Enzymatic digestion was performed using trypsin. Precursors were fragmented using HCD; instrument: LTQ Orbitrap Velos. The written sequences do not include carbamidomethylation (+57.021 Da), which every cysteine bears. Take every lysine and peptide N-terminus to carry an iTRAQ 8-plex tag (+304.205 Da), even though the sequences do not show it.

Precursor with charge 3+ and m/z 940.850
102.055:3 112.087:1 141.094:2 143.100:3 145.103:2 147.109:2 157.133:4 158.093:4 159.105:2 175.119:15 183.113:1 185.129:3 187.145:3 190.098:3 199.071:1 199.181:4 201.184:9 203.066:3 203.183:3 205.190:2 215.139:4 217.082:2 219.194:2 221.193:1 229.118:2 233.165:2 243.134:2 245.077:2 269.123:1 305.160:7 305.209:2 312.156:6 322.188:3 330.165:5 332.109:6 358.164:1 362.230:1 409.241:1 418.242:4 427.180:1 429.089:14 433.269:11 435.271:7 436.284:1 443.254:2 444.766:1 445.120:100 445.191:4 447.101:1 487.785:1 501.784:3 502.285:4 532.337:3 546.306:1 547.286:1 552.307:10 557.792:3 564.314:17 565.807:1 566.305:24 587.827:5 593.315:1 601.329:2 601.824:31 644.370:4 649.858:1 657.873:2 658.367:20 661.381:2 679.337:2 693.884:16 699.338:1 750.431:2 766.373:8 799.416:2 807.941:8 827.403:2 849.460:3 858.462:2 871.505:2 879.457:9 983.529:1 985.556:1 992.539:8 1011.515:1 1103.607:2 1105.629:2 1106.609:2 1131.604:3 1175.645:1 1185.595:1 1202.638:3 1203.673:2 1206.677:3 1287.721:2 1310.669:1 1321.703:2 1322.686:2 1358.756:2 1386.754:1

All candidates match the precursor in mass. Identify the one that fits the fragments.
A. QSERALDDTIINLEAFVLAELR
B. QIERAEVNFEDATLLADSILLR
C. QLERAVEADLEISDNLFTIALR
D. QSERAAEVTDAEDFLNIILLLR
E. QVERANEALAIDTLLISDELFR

Answer: E
Series b and y, matched ions: 3 for A, 3 for B, 4 for C, 4 for D and 27 for E.

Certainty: 99%
Fragment matches: 102.055 -> immonium E | 112.087 -> immonium R-NH3 | 157.133 -> int. AL-CO | 158.093 -> y1-NH3+ | 175.119 -> y1+ | 185.129 -> int. AL | 187.145 -> int. TL-CO | 199.071 -> int. DT-H2O | 203.066 -> int. SD | 215.139 -> int. TL | 217.082 -> int. DT | 229.118 -> int. VE | 243.134 -> int. EL | 245.077 -> int. DE | 305.160 -> y2-NH3+ | 305.209 -> whole tag | 312.156 -> int. IDT-H2O | 322.188 -> y2+ | 330.165 -> int. IDT | 332.109 -> int. SDE | 358.164 -> int. DEL | 409.241 -> b4++ | 418.242 -> y3-NH3+ | 433.269 -> b1+ | 435.271 -> y3+ | 443.254 -> int. IDTL | 444.766 -> b5++ | 445.191 -> int. ISDE | 501.784 -> b6++ | 502.285 -> b6++ isotope | 532.337 -> b2+ | 546.306 -> y4-H2O+ | 547.286 -> y4-NH3+ | 557.792 -> b7-NH3++ | 564.314 -> y4+ | 566.305 -> b7++ | 593.315 -> b8-NH3++ | 601.824 -> b8++ | 649.858 -> b9-NH3++ | 658.367 -> b9++ | 661.381 -> b3+ | 679.337 -> y5+ | 693.884 -> b10++ | 750.431 -> b11++ | 766.373 -> y6+ | 807.941 -> b12++ | 849.460 -> b13-H2O++ | 858.462 -> b13++ | 879.457 -> y7+ | 992.539 -> y8+ | 1103.607 -> a7+ | 1105.629 -> y9+ | 1131.604 -> b7+ | 1202.638 -> b8+ | 1206.677 -> y10+ | 1321.703 -> y11+ | 1322.686 -> y11+ isotope | 1358.756 -> a10+ | 1386.754 -> b10+